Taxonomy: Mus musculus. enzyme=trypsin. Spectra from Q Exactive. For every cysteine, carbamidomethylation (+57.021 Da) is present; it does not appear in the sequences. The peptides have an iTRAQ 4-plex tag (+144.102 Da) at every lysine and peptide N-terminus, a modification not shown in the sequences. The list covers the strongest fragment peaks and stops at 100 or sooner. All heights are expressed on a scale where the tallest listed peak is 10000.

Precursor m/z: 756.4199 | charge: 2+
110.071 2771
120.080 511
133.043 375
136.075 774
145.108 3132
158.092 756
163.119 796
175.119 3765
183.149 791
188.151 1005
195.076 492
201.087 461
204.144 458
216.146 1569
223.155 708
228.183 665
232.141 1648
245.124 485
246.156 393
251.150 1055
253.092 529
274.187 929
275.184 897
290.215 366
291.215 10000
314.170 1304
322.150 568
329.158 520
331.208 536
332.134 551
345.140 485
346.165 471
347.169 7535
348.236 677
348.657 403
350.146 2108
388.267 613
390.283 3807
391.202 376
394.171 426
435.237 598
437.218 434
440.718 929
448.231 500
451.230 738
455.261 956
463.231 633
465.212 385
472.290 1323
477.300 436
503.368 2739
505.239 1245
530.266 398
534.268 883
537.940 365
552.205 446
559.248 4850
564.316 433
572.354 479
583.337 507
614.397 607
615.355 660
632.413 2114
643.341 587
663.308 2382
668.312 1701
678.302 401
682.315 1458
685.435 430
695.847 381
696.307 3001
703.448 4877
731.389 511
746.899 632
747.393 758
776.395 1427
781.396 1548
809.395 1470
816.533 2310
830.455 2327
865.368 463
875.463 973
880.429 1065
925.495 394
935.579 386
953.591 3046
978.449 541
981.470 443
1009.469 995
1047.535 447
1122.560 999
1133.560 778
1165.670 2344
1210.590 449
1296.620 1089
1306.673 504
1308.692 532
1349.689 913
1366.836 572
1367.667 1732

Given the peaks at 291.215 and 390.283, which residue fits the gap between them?
gap=99.068; residue=valine (V); residue mass=99.068

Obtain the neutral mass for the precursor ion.
1510.825 Da, the result of (m/z minus 1.00728) times 2.

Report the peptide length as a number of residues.
Length: 11 residues.

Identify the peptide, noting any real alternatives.
- SDPDHLAELVK (very high, 99%)

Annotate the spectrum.
imm H at 110.071, whole tag at 145.108, internal AE at 201.087, a1+ at 204.144, internal HL-CO at 223.155, b1+ at 232.141, internal HL at 251.150, internal DH at 253.092, y1-NH3+ at 274.187, y1+ at 291.215, internal LAE at 314.170, b2-H2O+ at 329.158, b2+ at 347.169, b5++ at 348.657, internal PDH at 350.146, y2+ at 390.283, internal DHLA at 437.218, b7++ at 440.718, internal HLAE at 451.230, internal PDHL at 463.231, y7++ at 477.300, y3+ at 503.368, b8++ at 505.239, internal PDHLA at 534.268, b4+ at 559.248, y9++ at 583.337, y4-H2O+ at 614.397, y4+ at 632.413, internal PDHLAE at 663.308, a5+ at 668.312, b5-H2O+ at 678.302, y5-H2O+ at 685.435, b5+ at 696.307, y5+ at 703.448, a6+ at 781.396, b6+ at 809.395, y6+ at 816.533, b7+ at 880.429, y7-H2O+ at 935.579, y7+ at 953.591, a8+ at 981.470, b8+ at 1009.469, b9+ at 1122.560, y9+ at 1165.670